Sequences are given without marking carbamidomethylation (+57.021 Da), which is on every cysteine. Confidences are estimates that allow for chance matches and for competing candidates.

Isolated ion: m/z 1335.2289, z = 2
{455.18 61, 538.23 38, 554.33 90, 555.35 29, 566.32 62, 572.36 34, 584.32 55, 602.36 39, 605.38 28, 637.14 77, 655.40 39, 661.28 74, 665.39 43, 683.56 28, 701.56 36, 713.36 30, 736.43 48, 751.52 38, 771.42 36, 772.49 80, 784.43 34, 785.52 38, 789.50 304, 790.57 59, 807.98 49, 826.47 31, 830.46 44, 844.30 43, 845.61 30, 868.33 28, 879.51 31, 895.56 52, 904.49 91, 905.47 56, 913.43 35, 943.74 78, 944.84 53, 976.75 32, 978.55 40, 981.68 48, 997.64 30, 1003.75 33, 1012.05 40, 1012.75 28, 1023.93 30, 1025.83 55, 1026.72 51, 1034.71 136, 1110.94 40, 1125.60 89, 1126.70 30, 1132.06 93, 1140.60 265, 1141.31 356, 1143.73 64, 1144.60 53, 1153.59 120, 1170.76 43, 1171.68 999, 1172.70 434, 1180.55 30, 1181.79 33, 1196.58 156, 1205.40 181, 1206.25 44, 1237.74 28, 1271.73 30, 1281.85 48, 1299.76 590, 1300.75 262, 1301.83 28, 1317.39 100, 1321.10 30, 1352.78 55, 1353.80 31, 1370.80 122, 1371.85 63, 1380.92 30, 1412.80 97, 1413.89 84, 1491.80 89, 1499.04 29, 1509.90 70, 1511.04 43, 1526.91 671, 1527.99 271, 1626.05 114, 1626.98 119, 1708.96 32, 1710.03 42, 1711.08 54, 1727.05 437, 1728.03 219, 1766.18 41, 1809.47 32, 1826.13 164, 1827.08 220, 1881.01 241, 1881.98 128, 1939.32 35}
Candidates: {"FIEPDEIVTVNIKPAVDQSVQSLK": "99%"}
Elemental formula: C120H197N29O39
Mass error: +4.1 ppm
Intensity explained: 71%
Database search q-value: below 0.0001
Source protein: NH(3)-dependent NAD(+) synthetase (nadE, A6QIE0)
Residues the ladder does not order: F1-I2, P4-D5, P14-V16, Q18-K24
Assignments:
1171.68 y11+
1526.91 y14+
1299.76 y12+
1727.05 y16+
1172.70 y11+ M+1
789.50 y7+
1527.99 y14+ M+1
1140.60 y21++
1300.75 y12+ M+1
1881.01 b17+
1827.08 y17+ M+1
1728.03 y16+ M+1
1205.40 y22++
1826.13 y17+
1034.71 y19++
1881.98 b17+ M+1
1370.80 b12+
1626.98 y15+ M+1
1626.05 y15+
1412.80 y13+
904.49 y8+
1125.60 b10-H2O+
1413.89 y13+ M+1
772.49 y7-NH3+
1509.90 y14-NH3+
1143.73 b10+
1371.85 b12+ M+1
790.57 y7+ M+1
905.47 y8+ M+1
1352.78 b12-H2O+
584.32 b5-H2O+
1711.08 y16-NH3+ M+1
1144.60 b10+ M+1
1281.85 y12-H2O+
1511.04 y14-NH3+ M+1
1710.03 y16-NH3+
602.36 b5+
771.42 y7-H2O+
1939.32 y18+
1708.96 y16-H2O+
826.47 b7-H2O+
713.36 b6-H2O+
1126.70 b10-H2O+ M+1

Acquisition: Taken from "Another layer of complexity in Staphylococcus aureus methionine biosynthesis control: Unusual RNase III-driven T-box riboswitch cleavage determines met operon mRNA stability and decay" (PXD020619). Organism of origin: Staphylococcus aureus subsp. aureus str. Newman. Experimental condition: strain: Newman; material: cells; medium: chemically defined medium without methionine; treatment: methionine addition after methionine deprivation; dose: 10 mM methionine; time: 240 min after methionine addition; method: Orbitrap Elite, label-free. Digestion was done with trypsin. Fragmentation was carried out by CID. Fragment tolerance: 0.5 m/z.